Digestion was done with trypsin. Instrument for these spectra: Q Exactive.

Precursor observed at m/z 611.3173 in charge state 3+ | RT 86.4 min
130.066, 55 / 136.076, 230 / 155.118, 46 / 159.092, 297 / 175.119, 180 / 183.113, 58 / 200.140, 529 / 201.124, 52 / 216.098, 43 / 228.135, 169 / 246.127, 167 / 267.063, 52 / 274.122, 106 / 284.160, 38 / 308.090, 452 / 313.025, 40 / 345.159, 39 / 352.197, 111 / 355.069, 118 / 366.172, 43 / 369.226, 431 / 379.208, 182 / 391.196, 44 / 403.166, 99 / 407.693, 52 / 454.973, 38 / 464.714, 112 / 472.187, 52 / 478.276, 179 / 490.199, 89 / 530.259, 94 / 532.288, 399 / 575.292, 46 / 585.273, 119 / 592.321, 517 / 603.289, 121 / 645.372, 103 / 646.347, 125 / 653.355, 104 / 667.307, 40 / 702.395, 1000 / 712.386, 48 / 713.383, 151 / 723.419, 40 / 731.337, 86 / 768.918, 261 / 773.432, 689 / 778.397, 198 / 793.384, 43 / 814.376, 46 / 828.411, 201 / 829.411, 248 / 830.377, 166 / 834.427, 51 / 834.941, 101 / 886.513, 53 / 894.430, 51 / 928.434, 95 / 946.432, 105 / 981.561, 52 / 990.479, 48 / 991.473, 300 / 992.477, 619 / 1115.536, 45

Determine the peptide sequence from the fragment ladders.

Precursor m/z 611.3173 at 3+ works out to 1830.930 Da neutral mass.

Take water plus a proton (19.018) as the start and read the y series from the C-terminus:
y1 175.119: +156.101 = R
y3 369.226: +194.107 = a mass that would fit P + P
y4 532.288: +163.062 = Y
y5 645.372: +113.084 = L/I
y6 702.395: +57.023 = G
y7 773.432: +71.037 = A
y8 886.513: +113.081 = L/I
From the final y ion to the full peptide (MH+): 945.42 = an unread stretch

Starting from a proton (1.007), the b series reads from the N-terminus:
b2 274.122: +273.115 = possibly C(+57.02) + L/I, or S + W (order not shown)
b3 403.166: +129.044 = E
b4 490.199: +87.033 = S
b5 603.289: +113.090 = L/I
b6 731.337: +128.048 = Q
b8 946.432: +215.095 = possibly N + T, or Q + S (order not shown)

Partial sequence: {273.115}ESLQ{215.095}LAGLY{194.107}R. Mass does not tell L from I, so L stands for either.

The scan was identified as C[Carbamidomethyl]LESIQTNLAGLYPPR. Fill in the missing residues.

C[Carbamidomethyl]L accounts for the 273.115 gap (calc. 273.115).
TN accounts for the 215.095 gap (calc. 215.091).
PP accounts for the 194.107 gap (calc. 194.106).
Peptide mass: 1830.930 Da (calculated).

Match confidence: 0.99
Peak annotations: 175.12 -> y1, 369.23 -> y3, 532.29 -> y4, 645.37 -> y5, 702.40 -> y6, 773.43 -> y7, 886.51 -> y8, 274.12 -> b2, 403.17 -> b3, 490.20 -> b4, 603.29 -> b5, 731.34 -> b6, 946.43 -> b8, 352.20 -> y3-NH3, 472.19 -> b4-H2O, 585.27 -> b5-H2O, 814.38 -> b7-H2O, 928.43 -> b8-H2O, 246.13 -> a2, 183.11 -> internal SI-H2O, 200.14 -> internal NL-CO, 201.12 -> internal SI, 216.10 -> internal TN, 228.14 -> internal NL, 136.08 -> imm Y